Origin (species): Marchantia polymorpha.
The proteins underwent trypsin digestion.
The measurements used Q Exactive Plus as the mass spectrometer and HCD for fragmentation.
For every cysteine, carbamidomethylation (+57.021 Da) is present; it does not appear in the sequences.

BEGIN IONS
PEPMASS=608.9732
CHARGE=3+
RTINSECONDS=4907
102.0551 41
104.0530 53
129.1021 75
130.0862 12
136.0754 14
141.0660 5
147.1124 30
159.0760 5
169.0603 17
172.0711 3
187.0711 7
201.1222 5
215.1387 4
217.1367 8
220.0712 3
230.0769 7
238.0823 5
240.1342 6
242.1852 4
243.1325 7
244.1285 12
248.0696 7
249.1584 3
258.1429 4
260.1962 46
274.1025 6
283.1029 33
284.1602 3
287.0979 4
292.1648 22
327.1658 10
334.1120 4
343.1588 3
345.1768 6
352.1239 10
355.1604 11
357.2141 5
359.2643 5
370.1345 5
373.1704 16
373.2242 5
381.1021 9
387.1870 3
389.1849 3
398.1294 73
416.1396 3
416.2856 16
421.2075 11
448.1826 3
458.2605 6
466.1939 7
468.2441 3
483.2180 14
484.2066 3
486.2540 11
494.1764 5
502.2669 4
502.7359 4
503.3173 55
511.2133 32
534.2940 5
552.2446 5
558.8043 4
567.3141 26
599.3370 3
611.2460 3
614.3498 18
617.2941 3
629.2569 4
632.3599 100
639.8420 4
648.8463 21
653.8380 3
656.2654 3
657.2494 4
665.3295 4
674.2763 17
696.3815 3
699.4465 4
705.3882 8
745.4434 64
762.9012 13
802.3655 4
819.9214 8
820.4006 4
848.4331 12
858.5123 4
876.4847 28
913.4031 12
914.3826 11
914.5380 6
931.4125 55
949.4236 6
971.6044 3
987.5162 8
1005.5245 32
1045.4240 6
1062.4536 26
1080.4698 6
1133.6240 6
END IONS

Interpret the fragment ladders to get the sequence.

The precursor ion at m/z 608.9732 carries charge 3+, so its neutral mass is 1823.898 Da.

Reading the y ions from the C-terminus, with water plus a proton (19.018) as the start:
y1 147.1124: +128.0946 = K
y2 260.1962: +113.0838 = L/I
y3 359.2643: +99.0681 = V
y4 416.2856: +57.0213 = G
y5 503.3173: +87.0317 = S
y6 632.3599: +129.0426 = E
y7 745.4434: +113.0835 = L/I
y8 876.4847: +131.0413 = M
y9 1005.5245: +129.0398 = E
y10 1133.6240: +128.0995 = K
From the last y ion up to MH+: 691.28 = a gap of unknown composition

b series, N-terminal end first, starting from the mass of a proton (1.007):
b ion 187.0711: +186.0638 = maybe W, or A + D, or E + G; order not shown
b ion 416.1396: +229.0685 = maybe D + N; order not shown
b ion 949.4236: +533.2840 = a gap of unknown composition
b ion 1080.4698: +131.0462 = M

Across the two ladders, b 416.1396 to the complement of y 1133.6240: 276.15 = maybe L/I + Y; order not shown

Putting the steps together: [186.0638 Da][229.0685 Da][276.15 Da]KEMLESGVLK. This is not a full sequence. I and L are not distinguished.

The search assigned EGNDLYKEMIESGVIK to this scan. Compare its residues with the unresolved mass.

186.0638 = EG (calculated 186.064)
229.0685 = ND (calculated 229.070)
276.15 = LY (calculated 276.147)
Whole peptide: calculated 1823.898 Da, measured 1823.898.

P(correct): 99%
Annotated peaks: 632.3599 is y6 | 129.1021 is y1-H2O | 398.1294 is b4-H2O | 745.4434 is y7 | 503.3173 is y5 | 931.4125 is b8-H2O | 104.0530 is immonium M | 260.1962 is y2 | 102.0551 is a1 | 283.1029 is b3-H2O | 1005.5245 is y9 | 511.2133 is b5-H2O | 147.1124 is y1 | 876.4847 is y8 | 1062.4536 is b9-H2O | 567.3141 is y10++ | 292.1648 is YK internal | 648.8463 is y11++ | 614.3498 is y6-H2O | 169.0603 is b2-H2O | 674.2763 is b6-H2O | 416.2856 is y4 | 373.1704 is ESGV internal | 136.0754 is immonium Y | 762.9012 is y13++ | 848.4331 is y15++ | 130.0862 is y1-NH3 | 244.1285 is SGV internal | 421.2075 is YKE internal | 705.3882 is y12++ | 819.9214 is y14++ | 987.5162 is y9-H2O | 243.1325 is IE internal | 230.0769 is ND internal | 187.0711 is b2 | 1133.6240 is y10 | 274.1025 is ESG internal | 949.4236 is b8 | 1080.4698 is b9 | 240.1342 is KE-H2O internal | 552.2446 is YKEM internal | 357.2141 is SGVI internal | 534.2940 is LYKE internal | 373.2242 is y7++ | 159.0760 is a2 | 359.2643 is y3 | 558.8043 is y10-NH3++ | 287.0979 is GND internal | 242.1852 is y2-H2O | 639.8420 is y11-H2O++ | 258.1429 is KE internal | 215.1387 is IE-CO internal | 502.2669 is KEMI internal | 802.3655 is b7-H2O | 416.1396 is b4 | 389.1849 is KEM internal | 172.0711 is GN internal | 387.1870 is IESG internal | 696.3815 is y12-H2O++ | 343.1588 is NDL internal